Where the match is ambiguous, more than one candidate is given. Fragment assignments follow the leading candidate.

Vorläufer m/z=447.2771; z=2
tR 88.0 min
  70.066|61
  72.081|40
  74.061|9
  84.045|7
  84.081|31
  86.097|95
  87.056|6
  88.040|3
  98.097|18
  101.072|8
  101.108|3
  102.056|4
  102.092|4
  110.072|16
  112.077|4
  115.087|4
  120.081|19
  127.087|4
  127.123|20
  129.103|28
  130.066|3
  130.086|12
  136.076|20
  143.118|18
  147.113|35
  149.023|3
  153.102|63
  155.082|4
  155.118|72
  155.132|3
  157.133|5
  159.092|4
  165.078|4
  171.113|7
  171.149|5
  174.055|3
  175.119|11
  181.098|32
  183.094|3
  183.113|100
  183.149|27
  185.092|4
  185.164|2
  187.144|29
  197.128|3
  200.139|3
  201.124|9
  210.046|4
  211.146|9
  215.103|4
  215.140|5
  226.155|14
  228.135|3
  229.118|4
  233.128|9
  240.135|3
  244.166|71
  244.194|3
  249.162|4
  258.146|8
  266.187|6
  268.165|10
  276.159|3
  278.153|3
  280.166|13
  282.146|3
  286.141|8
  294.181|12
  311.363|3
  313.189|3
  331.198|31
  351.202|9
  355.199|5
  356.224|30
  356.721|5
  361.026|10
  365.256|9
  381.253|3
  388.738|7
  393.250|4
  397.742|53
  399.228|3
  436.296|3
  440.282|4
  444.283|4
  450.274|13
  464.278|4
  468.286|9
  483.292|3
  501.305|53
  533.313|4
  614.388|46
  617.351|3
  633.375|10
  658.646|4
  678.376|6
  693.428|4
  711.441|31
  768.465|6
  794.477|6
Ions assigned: 70.07: imm P, 72.08: imm V, 84.08: imm K-NH3, 86.10: imm L/I, 98.10: a1, 101.11: imm K, 127.09: int(GP-CO), 129.10: y1-H2O, 130.09: y1-NH3, 143.12: int(LG-CO), 147.11: y1, 155.08: int(GP), 155.12: a2, 171.11: int(LG), 183.11: b2, 183.15: int(PL-CO), 185.09: int(SP), 201.12: int(LS), 211.15: int(PL), 226.16: y2-H2O, 240.14: int(GLS-H2O), 244.17: y2, 258.15: int(GLS), 268.17: int(GPL), 280.17: b3, 313.19: y3-H2O, 331.20: y3, 355.20: int(GLSP), 356.22: y7 2+, 365.26: a4, 381.25: int(PLGL), 393.25: b4, 444.28: y4, 450.27: b5, 468.29: int(PLGLS), 483.29: y5-H2O, 501.31: y5, 614.39: y6, 693.43: y7-H2O, 711.44: y7, 768.47: y8
Candidate: [Delta:H(2)C(2)]-VGPLGLSPK (confidence 85%) or none of these (confidence 15%)
Modifications: an acetaldehyde adduct on the N-terminus | Calculated mass: 892.5382 Da | Share of listed intensity explained: 65% | Bonds covered: 8 of 8 | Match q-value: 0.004 | Protein's organism: Caenorhabditis elegans | Observed mass: 892.540 Da | Order not shown by the fragments: none

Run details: Species listed for the study: Caenorhabditis elegans and Homo sapiens. Peptides were generated by digestion with trypsin. Note that the data were acquired on Q Exactive HF with HCD fragmentation.